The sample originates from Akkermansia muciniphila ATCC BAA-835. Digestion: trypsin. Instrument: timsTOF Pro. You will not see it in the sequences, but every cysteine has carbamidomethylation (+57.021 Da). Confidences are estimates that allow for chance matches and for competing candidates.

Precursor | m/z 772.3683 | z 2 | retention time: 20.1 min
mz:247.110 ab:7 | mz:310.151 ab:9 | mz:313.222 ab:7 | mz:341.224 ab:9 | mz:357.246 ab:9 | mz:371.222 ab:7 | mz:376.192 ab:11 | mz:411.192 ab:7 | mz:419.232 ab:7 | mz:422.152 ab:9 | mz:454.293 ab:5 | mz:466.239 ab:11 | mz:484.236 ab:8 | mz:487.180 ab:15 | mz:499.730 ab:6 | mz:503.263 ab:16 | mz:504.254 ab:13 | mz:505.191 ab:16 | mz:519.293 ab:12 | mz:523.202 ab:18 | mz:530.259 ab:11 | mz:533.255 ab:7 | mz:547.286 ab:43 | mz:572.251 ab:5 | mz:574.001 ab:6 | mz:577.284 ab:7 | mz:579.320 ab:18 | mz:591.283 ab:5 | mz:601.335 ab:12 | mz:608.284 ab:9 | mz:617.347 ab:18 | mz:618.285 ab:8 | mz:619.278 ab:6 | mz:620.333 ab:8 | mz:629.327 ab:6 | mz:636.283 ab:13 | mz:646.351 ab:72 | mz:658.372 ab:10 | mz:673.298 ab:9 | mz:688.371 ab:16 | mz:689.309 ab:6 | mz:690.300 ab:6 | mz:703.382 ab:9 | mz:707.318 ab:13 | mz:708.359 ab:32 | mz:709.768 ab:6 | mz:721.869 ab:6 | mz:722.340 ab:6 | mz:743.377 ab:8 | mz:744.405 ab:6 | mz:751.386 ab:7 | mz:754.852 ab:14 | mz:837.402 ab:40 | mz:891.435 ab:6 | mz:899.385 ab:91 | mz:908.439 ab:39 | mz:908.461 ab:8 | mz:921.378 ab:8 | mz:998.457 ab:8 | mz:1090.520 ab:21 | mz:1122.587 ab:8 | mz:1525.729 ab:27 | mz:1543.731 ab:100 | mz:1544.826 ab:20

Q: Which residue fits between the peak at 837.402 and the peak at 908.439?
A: They sit 71.037 apart, and that matches alanine (A) (residue mass 71.037).

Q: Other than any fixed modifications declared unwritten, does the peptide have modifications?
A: No, none.

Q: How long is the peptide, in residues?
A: 13 residues.

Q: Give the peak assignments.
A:
  466.239 y4
  579.320 y5
  708.359 y6
  837.402 y7
  908.439 y8
  422.152 b3
  523.202 b4
  636.283 b5
  707.318 b6
  505.191 b4-H2O
  689.309 b6-H2O
  608.284 a5

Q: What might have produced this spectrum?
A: EYETLAEEISFGR
Confidence: very high

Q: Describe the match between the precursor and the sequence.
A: From the calculated m/z, 772.3674, an error of +1.2 ppm follows.

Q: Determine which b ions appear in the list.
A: b3, b4, b5 and b6.

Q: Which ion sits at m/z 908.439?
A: The peak at m/z 908.439 belongs to y8, i.e. the last 8 residues (AEEISFGR), charge 1+.